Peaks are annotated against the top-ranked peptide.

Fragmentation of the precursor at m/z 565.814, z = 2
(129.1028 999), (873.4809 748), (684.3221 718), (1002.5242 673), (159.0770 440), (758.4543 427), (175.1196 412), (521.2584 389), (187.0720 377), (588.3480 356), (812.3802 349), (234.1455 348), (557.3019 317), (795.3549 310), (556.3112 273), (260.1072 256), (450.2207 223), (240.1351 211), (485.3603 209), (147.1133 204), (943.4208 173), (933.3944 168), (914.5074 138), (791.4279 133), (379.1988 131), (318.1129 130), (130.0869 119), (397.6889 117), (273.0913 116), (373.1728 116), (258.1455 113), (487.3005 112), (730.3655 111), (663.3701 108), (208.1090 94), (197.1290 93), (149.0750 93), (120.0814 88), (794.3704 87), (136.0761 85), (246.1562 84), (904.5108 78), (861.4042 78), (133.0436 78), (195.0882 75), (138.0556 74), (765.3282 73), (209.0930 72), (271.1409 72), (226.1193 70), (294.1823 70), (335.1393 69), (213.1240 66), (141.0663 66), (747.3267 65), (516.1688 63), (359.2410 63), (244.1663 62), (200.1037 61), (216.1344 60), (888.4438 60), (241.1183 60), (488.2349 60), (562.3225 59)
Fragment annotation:
y1 175.1196
b2-H2O 240.1351
b2-NH3 241.1183
b2 258.1455
y3 359.2410
b3 373.1728
y4 487.3005
parent-NH3(2+) 557.3019
y5 588.3480
y7 758.4543
y8 873.4809
y9 1002.5242
Candidate peptides:
1. KEN[Deamidated]GITQALR: confident, 99%
Molecular formula: C47H83N15O17
Monoisotopic mass: 1129.6091 Da
Explained intensity: 30%
Backbone bonds with an ion: 7 of 9
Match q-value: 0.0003
Protein match: G patch domain-containing protein 4 (GPATCH4, Q5T3I0)
Residues: 33-42
Species: Homo sapiens
Order not shown by the fragments: G4-I5, A8-L9

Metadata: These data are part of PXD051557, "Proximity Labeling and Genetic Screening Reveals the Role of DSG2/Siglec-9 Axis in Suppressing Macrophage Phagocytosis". organism=Homo sapiens. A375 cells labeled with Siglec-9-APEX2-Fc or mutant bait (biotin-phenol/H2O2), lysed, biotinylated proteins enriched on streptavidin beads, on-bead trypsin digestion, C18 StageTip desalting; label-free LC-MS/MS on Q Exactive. The sample: strain: A375 melanoma cell line; material: cells; extract: streptavidin enrichment of biotinylated proteins. Enzyme used for proteolysis: trypsin. Spectra from Q Exactive, fragmentation method HCD.